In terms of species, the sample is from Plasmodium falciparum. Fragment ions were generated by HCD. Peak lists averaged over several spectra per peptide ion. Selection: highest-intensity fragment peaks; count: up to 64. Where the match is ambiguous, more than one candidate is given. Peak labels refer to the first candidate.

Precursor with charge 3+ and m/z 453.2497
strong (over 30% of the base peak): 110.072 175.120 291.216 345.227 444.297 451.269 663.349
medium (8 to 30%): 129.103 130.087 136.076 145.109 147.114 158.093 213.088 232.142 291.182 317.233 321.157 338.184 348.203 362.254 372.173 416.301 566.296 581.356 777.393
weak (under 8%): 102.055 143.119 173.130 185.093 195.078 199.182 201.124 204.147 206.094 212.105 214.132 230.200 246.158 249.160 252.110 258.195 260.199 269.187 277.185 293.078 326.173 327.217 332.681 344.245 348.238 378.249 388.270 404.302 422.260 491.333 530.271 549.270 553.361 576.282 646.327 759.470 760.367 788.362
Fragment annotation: 175.120 y1 +R, 338.184 y2 +Y, 451.269 y3 +I, 566.296 y4 +D, 663.349 y5 +P, 777.393 y6 +N, 232.142 b1 +(itraq4)-S, 345.227 b2 +I, 444.297 b3 +V, 581.356 b4 +H, 291.182 b4(2+), 348.203 b5(2+) +N, 158.093 y1-NH3, 321.157 y2-NH3, 549.270 y4-NH3, 646.327 y5-NH3, 760.367 y6-NH3, 327.217 b2-H2O, 204.147 a1, 317.233 a2, 416.301 a3, 553.361 a4, 185.093 internal PD-CO, 212.105 internal NP, 213.088 internal PD, 252.110 internal HN, 326.173 internal PDI, 110.072 imm(H), 136.076 imm(Y), 145.109 whole tag
Top candidate: (itraq4)-SIVHNPDIYR [firm]
Modifications: an iTRAQ 4-plex tag on the N-terminus | Formula: C58[13C]3H96N17[15N]O17 | Calculated monoisotopic mass: 1356.7272 Da | Share of listed intensity explained: 75% | Residues the ladder does not order: none